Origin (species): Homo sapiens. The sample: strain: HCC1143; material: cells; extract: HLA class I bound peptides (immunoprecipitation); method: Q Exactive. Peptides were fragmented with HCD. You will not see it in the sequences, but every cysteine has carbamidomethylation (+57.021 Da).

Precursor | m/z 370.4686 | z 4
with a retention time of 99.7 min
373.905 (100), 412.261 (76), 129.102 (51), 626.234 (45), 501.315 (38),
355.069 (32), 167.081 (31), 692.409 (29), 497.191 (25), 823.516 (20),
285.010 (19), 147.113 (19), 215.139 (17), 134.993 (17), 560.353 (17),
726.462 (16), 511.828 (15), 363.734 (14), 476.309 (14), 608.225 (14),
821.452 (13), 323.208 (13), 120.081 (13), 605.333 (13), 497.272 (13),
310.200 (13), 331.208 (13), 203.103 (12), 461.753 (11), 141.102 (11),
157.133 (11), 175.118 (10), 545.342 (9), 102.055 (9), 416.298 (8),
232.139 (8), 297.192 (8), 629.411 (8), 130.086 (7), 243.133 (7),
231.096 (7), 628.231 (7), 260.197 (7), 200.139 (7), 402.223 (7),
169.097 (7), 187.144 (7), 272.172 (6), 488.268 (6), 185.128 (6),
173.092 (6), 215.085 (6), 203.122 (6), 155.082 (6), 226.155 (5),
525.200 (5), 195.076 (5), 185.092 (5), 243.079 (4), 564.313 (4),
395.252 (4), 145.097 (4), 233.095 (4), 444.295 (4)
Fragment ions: 102.055: a1, 175.118: y1, 232.139: y2, 233.095: a2, 243.079: b2-H2O, 297.192: internal-PAK, 323.208: internal-KPP, 331.208: y3, 363.734: y7++, 373.905: y11+++, 412.261: y8++, 444.295: y4, 476.309: y9++, 501.315: y5, 511.828: y10++, 560.353: y11++, 629.411: y6, 726.462: y7, 823.516: y8
ID: EMVPAKPPKGLVGR [confident, 99%]
Monoisotopic mass: 1477.8439 Da; Bond coverage: 11 of 13; Taxon: Homo sapiens; Precursor neutral mass: 1477.845 Da